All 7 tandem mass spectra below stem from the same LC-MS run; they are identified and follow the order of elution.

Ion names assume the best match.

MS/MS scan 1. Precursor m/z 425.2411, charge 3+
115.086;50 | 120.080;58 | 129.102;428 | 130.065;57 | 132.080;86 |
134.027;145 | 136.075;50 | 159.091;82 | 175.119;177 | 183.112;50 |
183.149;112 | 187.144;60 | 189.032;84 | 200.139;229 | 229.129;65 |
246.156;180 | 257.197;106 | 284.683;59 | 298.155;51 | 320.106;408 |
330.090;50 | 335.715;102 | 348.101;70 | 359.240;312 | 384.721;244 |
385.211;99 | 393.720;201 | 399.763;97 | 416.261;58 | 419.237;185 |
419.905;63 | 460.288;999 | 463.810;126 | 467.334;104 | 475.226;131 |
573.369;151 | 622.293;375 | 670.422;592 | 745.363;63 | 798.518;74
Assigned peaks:
175.119 y1 +R
246.156 y2 +A
359.240 y3 +I
460.288 y4 +T
573.369 y5 +I
670.422 y6 +P
335.715 y6(2+)
798.518 y7 +K
399.763 y7(2+)
463.810 y8(2+) +K
348.101 b2 +C[+58.0055]W
229.129 y2-NH3
330.090 b2-H2O
134.027 a1
320.106 a2
419.237 precursor-H2O(3+)
257.197 int(KK)
467.334 int(KKPI)
159.091 W immonium
Candidate: C[+58.0055]WKKPITIAR [0.90]

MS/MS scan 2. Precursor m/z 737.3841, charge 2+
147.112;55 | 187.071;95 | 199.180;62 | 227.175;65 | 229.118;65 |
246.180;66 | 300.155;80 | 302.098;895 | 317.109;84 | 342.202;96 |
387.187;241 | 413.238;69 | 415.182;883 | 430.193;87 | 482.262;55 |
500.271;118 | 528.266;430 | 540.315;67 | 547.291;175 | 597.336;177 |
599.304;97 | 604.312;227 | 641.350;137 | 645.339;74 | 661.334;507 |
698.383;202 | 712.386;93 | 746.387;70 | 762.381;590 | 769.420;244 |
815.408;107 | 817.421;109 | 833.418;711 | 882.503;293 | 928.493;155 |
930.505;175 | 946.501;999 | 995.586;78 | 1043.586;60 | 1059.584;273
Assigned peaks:
147.112 y1 +K
246.180 y2 +V
547.291 y5 +PGM(ox)
604.312 y6 +G
661.334 y7 +G
762.381 y8 +T
833.418 y9 +A
946.501 y10 +L
1059.584 y11 +I
187.071 b2 +DA
302.098 b3 +D
415.182 b4 +L
528.266 b5 +I
641.350 b6 +L
712.386 b7 +A
540.315 y6-CH4SO
597.336 y7-CH4SO
698.383 y8-CH4SO
769.420 y9-CH4SO
815.408 y9-H2O
882.503 y10-CH4SO
928.493 y10-H2O
995.586 y11-CH4SO
387.187 a4
500.271 a5
199.180 int(LI-CO)
227.175 int(LI)
229.118 int(DL)
300.155 int(ADL)
342.202 int(DLI)
413.238 int(ADLI)
Candidate: DADLILATGGPGM(ox)VK [0.99]
Share of listed intensity explained: 91%

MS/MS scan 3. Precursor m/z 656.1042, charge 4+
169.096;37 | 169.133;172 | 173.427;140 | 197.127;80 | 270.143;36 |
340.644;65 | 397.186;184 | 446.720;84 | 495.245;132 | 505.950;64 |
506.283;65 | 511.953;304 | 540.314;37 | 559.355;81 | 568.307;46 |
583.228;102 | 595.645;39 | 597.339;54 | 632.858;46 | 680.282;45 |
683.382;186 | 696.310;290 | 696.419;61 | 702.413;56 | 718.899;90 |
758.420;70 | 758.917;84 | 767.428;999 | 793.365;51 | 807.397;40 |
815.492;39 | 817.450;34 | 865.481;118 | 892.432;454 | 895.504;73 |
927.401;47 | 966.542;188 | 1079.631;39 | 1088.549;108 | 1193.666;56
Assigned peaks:
559.355 y5
696.419 y6 +H
895.504 y8 +QA
966.542 y9 +A
1079.631 y10 +I
540.314 y10(2+)
1193.666 y11 +N
597.339 y11(2+)
632.858 y12(2+) +A
683.382 y13(2+) +T
718.899 y14(2+) +A
767.428 y15(2+) +P
511.953 y15(3+)
865.481 y17(2+) +PV
583.228 b5
696.310 b6 +I
793.365 b7 +P
397.186 b7(2+)
892.432 b8 +V
446.720 b8(2+)
495.245 b9(2+) +P
1088.549 b10 +V
758.420 y15-H2O(2+)
758.917 y15-NH3(2+)
169.096 int(PA)
169.133 int(PV-CO)
197.127 int(PV)
270.143 int(PAT)
568.307 int(PATANI)
Candidate: C[+58.0055]QHGVIPVPVPATANIAQAHGLTLR [0.90]
From protein: Putative TIGR00299 family protein (CLOSTASPAR_05203, C0D7F6) | Position in protein: 70-94 | Protein's organism: [Clostridium] asparagiforme

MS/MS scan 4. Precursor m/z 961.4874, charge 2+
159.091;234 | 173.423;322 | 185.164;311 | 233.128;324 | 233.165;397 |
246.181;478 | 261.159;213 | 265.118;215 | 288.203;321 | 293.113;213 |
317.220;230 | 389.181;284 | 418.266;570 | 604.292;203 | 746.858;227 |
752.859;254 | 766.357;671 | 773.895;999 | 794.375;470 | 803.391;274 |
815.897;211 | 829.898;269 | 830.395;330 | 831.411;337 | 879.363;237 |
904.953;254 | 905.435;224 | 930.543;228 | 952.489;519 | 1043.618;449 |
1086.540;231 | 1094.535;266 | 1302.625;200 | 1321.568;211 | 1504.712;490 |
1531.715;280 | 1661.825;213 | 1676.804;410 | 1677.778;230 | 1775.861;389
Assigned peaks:
246.181 y2 +VK
317.220 y3 +A
418.266 y4 +T
930.543 y8
1043.618 y9 +I
773.895 y13(2+)
1661.825 y14 +D
831.411 y14(2+)
904.953 y15(2+) +F
261.159 b2 +IF
879.363 b7
1504.712 b12
752.859 b12(2+)
803.391 b13(2+) +T
1676.804 b14 +A
1775.861 b15 +V
794.375 b13-H2O(2+)
829.898 b14-H2O(2+)
830.395 b14-NH3(2+)
233.165 a2
952.489 precursor-H2O(2+)
Candidate: IFDC[+58.0055]LNDIRNLETAVK [0.90]
From protein: Oxaloacetate decarboxylase subunit alpha (WMQ36_28305, A0ABV1DER8) | Position in protein: 120-135 | Protein's organism: Enterocloster hominis

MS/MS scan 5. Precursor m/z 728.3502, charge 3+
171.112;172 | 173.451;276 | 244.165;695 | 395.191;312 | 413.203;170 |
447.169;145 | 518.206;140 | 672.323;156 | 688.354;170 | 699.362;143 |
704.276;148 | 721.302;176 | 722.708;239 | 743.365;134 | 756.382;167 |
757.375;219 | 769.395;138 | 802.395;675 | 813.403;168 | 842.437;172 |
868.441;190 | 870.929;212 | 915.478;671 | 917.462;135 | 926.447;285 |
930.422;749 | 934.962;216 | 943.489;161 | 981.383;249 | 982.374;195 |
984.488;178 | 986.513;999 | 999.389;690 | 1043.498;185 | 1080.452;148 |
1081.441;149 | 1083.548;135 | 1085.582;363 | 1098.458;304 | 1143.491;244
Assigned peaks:
244.165 y2 +PK
688.354 y6
802.395 y7 +N
915.478 y8 +I
986.513 y9 +A
1085.582 y10 +V
721.302 b7
999.389 b9 +YD
1098.458 b10 +V
447.169 b4-NH3
518.206 b5-NH3
704.276 b7-NH3
981.383 b9-H2O
982.374 b9-NH3
1080.452 b10-H2O
1081.441 b10-NH3
171.112 int(VA)
Candidate: QMFGAEGYDVVAINDLTDPK [0.90]
Share of listed intensity explained: 55%

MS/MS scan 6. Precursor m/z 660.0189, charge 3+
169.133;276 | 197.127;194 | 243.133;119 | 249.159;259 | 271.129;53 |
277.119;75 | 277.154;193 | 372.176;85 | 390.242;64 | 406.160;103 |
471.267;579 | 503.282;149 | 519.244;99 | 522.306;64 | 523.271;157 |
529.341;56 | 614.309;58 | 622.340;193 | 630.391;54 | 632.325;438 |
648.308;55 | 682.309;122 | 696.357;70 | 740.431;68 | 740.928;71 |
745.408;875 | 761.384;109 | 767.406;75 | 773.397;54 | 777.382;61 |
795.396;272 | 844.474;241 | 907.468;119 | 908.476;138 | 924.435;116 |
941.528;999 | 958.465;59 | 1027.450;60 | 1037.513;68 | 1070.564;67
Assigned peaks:
503.282 y4
632.325 y5 +E
745.408 y6 +I
844.474 y7 +V
941.528 y8 +P
471.267 y8(2+)
1070.564 y9 +E
277.154 b2 +LY
390.242 b3 +I
795.396 b6 +FEE
908.476 b7 +L
1037.513 b8 +E
614.309 y5-H2O
777.382 b6-H2O
249.159 a2
169.133 int(PV-CO)
197.127 int(PV)
243.133 int(EL)
277.119 int(FE)
372.176 int(EEL)
406.160 int(FEE)
519.244 int(IFEE)
696.357 int(PVIEEQ)
Candidate: LYIFEELEPVIEEQVK [0.99]
Share of listed intensity explained: 79% | From protein: Putative indolepyruvate ferredoxin oxidoreductase, alpha subunit (CLOSTASPAR_05071, C0D724) | Position in protein: 172-187 | Protein's organism: [Clostridium] asparagiforme
Likely also present: AAFEEAEHAAKFAELLGEVVTSSTK [z=4] - y5 523.271, y6 622.340, y9 907.468, b10 1027.450

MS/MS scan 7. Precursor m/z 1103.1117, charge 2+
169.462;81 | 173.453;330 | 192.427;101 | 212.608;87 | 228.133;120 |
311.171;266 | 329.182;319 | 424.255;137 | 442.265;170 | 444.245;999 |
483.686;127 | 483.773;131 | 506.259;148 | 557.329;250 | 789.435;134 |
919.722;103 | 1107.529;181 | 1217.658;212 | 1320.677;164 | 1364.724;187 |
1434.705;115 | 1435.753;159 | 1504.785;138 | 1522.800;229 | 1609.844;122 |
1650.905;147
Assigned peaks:
444.245 y4
557.329 y5 +I
1217.658 y11
1364.724 y12 +F
1522.800 y14 +SA
228.133 b2 +IN
329.182 b3 +T
442.265 b4 +I
1504.785 y14-H2O
311.171 b3-H2O
424.255 b4-H2O
Candidate: INTILQSAFFELTGIIPAEK [0.90]
Share of listed intensity explained: 59%

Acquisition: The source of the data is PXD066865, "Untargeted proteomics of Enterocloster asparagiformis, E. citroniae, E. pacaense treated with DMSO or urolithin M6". Sample conditions: material: cell lysate; treatment: vehicle (DMSO); time: 4 h. Digested with trypsin. The mass spectrometer was Orbitrap Fusion.